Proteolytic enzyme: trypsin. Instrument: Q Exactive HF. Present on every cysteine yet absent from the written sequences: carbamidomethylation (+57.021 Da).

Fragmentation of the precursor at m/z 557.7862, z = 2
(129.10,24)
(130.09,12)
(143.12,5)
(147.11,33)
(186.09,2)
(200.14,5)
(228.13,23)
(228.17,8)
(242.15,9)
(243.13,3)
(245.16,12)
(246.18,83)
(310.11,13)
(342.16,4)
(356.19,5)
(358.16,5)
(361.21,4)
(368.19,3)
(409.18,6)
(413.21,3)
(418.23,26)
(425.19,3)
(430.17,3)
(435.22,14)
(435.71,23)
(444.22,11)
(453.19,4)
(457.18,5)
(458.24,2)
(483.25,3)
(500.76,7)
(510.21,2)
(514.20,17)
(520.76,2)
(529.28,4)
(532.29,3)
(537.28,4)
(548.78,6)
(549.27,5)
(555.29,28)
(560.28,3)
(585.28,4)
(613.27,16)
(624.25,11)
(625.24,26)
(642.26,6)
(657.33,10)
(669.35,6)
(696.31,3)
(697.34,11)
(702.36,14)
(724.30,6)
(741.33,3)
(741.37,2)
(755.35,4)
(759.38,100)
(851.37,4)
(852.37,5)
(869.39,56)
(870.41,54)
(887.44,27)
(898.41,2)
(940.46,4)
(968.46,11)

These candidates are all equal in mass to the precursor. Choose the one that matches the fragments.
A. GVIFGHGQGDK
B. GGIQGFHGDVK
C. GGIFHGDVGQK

Final answer: B, GGIQGFHGDVK. Number of matched b and y ions: 3 for A, 18 for B and 7 for C.

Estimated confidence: confident
Ions assigned: y(1)-18 at 129.10 | y(1)-17 at 130.09 | y(1) at 147.11 | int QG at 186.09 | a(3) at 200.14 | b(3) at 228.13 | y(2)-18 at 228.17 | int IQ at 242.15 | y(2) at 246.18 | int HGD at 310.11 | int GFH at 342.16 | b(4) at 356.19 | y(3) at 361.21 | int HGDV at 409.18 | b(5) at 413.21 | y(4) at 418.23 | y(8)-18^2 at 435.22 | y(8)-17^2 at 435.71 | y(8)^2 at 444.22 | int FHGD at 457.18 | y(9)^2 at 500.76 | y(10)-17^2 at 520.76 | y(10)^2 at 529.28 | a(6) at 532.29 | y(5)-18 at 537.28 | p-18^2 at 548.78 | p-17^2 at 549.27 | y(5) at 555.29 | b(6) at 560.28 | a(7) at 669.35 | b(7) at 697.34 | y(6) at 702.36 | y(7)-18 at 741.37 | y(7) at 759.38 | b(9)-17 at 852.37 | b(9) at 869.39 | y(8)-17 at 870.41 | y(8) at 887.44 | a(10) at 940.46 | b(10) at 968.46